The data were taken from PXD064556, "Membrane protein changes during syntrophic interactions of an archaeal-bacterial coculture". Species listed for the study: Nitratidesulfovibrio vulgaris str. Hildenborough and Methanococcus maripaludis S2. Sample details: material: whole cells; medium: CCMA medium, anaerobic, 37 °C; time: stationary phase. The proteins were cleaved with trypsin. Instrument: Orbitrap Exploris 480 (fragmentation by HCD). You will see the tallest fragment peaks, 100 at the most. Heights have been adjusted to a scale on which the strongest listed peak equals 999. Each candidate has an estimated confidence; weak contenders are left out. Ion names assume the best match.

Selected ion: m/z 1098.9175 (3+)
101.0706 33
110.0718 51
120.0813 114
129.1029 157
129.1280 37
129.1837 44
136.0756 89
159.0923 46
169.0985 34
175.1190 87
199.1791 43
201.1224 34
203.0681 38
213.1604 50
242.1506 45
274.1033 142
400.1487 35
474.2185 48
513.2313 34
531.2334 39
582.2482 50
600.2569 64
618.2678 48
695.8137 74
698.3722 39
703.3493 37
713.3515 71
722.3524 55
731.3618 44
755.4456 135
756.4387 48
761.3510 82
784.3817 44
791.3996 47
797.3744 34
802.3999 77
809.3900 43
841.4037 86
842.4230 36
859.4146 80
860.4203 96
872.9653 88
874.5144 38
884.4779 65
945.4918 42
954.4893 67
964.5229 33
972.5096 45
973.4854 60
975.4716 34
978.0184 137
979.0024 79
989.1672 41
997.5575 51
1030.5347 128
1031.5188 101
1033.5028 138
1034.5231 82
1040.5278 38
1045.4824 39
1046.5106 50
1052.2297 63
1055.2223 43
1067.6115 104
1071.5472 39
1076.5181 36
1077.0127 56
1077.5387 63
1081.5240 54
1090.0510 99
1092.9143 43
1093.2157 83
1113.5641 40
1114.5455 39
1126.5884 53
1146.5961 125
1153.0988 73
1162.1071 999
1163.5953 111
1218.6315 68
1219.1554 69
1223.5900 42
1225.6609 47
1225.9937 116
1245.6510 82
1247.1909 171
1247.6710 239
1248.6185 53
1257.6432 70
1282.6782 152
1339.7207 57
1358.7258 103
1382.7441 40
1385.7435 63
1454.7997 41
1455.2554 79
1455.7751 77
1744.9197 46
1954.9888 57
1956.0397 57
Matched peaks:
m/z 175.1190: y1 +R
m/z 755.4456: y6
m/z 884.4779: y7 +E
m/z 997.5575: y8 +I
m/z 1257.6432: y10 +ME
m/z 1385.7435: y11 +K
m/z 1954.9888: y16
m/z 978.0184: y16(2+)
m/z 1162.1071: y20(2+)
m/z 1247.1909: y22(2+) +GI
m/z 1282.6782: y23(2+) +A
m/z 1382.7441: y25(2+) +SL
m/z 203.0681: b2 +SD
m/z 274.1033: b3 +A
m/z 474.2185: b5 +LS
m/z 531.2334: b6 +G
m/z 618.2678: b7 +S
m/z 731.3618: b8 +L
m/z 802.3999: b9 +A
m/z 859.4146: b10 +G
m/z 972.5096: b11 +I
m/z 1126.5884: b13 +PG
m/z 1153.0988: y20-H2O(2+)
m/z 513.2313: b6-H2O
m/z 600.2569: b7-H2O
m/z 713.3515: b8-H2O
m/z 784.3817: b9-H2O
m/z 841.4037: b10-H2O
m/z 954.4893: b11-H2O
m/z 1092.9143: parent-H2O(3+)
m/z 1093.2157: parent-NH3(3+)
m/z 201.1224: int. LS
m/z 242.1506: int. QL
m/z 698.3722: int. PETLEK
m/z 101.0706: Imm-Q
Plausible peptides:
* SDALSGSLAGIPGTLPETLEKMEIEPQLLER (0.99)
Mods: none
Elemental formula: C143H240N36O50S
Share of listed intensity explained: 44%
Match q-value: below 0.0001
Protein match: Translation initiation factor 2 subunit gamma (eif2g, Q6LXY6)
Species: Methanococcus maripaludis
Neutral mass: 3293.731 Da